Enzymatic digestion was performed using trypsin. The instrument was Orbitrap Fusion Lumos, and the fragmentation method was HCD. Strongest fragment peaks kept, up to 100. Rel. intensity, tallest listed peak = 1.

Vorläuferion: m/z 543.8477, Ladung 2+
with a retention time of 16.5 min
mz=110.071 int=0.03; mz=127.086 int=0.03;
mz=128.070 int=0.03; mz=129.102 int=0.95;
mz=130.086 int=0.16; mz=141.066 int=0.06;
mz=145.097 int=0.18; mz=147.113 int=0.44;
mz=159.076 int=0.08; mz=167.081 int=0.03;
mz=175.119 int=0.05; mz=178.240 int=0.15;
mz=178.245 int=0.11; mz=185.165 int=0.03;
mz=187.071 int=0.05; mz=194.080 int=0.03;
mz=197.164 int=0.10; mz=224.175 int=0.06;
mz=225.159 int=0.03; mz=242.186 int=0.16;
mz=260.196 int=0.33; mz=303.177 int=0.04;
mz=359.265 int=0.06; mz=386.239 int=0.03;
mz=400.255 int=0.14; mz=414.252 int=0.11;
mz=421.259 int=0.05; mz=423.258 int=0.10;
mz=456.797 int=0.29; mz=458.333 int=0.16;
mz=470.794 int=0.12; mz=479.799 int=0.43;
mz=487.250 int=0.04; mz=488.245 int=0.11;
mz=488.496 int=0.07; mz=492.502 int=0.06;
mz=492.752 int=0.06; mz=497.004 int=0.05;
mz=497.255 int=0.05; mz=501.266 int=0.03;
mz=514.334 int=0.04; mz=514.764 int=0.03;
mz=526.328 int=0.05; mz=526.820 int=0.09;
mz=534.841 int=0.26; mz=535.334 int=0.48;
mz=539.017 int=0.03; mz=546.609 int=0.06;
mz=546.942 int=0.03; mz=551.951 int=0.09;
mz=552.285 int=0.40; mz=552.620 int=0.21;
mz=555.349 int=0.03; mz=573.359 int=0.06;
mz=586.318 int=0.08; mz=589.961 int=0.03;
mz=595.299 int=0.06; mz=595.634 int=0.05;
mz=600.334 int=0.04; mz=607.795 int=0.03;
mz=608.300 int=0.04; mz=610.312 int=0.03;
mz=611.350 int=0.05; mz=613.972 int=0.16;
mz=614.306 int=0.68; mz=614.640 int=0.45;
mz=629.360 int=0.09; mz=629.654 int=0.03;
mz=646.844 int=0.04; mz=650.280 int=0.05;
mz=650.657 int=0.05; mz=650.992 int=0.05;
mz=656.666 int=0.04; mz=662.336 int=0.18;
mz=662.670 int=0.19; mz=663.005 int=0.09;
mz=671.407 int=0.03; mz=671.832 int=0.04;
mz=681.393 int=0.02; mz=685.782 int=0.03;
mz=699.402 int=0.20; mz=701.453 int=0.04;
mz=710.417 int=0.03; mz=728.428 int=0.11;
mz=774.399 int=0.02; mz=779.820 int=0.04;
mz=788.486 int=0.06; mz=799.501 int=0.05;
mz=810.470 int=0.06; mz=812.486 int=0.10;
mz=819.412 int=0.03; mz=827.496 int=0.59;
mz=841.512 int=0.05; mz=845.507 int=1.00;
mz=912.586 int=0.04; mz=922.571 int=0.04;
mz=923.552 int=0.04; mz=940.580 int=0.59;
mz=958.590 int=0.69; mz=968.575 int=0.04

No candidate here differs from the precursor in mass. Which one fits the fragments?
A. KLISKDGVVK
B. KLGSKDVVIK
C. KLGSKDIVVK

The answer is KLGSKDVVIK, option B. Matches among the b and y ions: 10 for A, 20 for B and 17 for C.

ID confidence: 99%
Peaks accounted for:
mz,ion
129.102,y1-H2O
130.086,y1-NH3
147.113,y1
224.175,b2-H2O
225.159,b2-NH3
242.186,b2
260.196,y2
359.265,y3
386.239,b4
414.252,b8²⁺
423.258,y8²⁺
458.333,y4
470.794,b9²⁺
479.799,y9²⁺
514.334,b5
534.841,parent-H2O²⁺
535.334,parent-NH3²⁺
555.349,y5-H2O
573.359,y5
611.350,b6-H2O
629.360,b6
701.453,y6
710.417,b7-H2O
728.428,b7
788.486,y7
799.501,a8
810.470,b8-NH3
827.496,b8
845.507,y8
912.586,a9
922.571,b9-H2O
923.552,b9-NH3
940.580,b9
958.590,y9